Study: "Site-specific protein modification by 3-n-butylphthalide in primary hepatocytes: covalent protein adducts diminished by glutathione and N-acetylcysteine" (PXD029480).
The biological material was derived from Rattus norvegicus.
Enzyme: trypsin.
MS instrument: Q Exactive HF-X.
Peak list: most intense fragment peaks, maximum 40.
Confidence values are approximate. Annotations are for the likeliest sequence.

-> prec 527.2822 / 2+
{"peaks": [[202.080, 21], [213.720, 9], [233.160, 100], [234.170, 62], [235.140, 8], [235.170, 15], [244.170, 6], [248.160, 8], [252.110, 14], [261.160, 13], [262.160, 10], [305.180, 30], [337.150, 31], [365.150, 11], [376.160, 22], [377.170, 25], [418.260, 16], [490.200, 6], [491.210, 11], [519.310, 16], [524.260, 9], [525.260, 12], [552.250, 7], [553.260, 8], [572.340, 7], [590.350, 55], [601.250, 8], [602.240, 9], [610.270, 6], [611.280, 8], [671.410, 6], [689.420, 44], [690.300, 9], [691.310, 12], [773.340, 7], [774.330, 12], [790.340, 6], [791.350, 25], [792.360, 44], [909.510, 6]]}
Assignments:
  248.160 y2
  305.180 y3
  418.260 y4
  519.310 y5
  590.350 y6
  689.420 y7
  909.510 y9
  202.080 b3
  365.150 b4
  572.340 y6-H2O
  671.410 y7-H2O
  337.150 a4
Ranked matches: {"SGGYVATIGTK": 0.99}
Modifications: none
Calculated mass: 1052.5502 Da
Mass error: -0.4 ppm
Share of listed intensity explained: 34%
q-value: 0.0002
Taxon: Rattus norvegicus
Neutral mass: 1052.550 Da
Stretches of unproven order: S1-G2, T10-K11